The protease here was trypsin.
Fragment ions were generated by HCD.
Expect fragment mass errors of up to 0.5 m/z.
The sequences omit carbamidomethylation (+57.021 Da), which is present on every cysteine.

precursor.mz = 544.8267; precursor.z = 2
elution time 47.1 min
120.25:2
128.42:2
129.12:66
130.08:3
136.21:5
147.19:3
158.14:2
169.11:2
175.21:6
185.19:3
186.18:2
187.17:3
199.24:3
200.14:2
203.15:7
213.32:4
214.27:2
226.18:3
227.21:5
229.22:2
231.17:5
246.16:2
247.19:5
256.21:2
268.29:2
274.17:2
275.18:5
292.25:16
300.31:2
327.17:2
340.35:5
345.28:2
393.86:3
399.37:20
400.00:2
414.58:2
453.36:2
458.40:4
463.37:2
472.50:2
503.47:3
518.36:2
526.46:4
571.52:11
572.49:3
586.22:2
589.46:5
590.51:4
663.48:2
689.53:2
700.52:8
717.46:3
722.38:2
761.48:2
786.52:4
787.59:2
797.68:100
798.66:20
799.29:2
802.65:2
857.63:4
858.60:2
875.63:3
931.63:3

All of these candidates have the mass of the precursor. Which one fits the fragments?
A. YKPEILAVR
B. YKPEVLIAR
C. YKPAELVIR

Best fit: A
Ion types: b and y; matched: 12 for A, 10 for B and 7 for C.

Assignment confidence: confident
Assignments:
m/z 175.21: y1 +R
m/z 345.28: y3 +AV
m/z 458.40: y4 +L
m/z 571.52: y5 +I
m/z 700.52: y6 +E
m/z 797.68: y7 +P
m/z 399.37: y7(2+)
m/z 463.37: y8(2+) +K
m/z 292.25: b2 +YK
m/z 518.36: b4 +PE
m/z 158.14: y1-NH3
m/z 256.21: y2-H2O
m/z 275.18: b2-NH3
m/z 572.49: y5 M+1
m/z 798.66: y7 M+1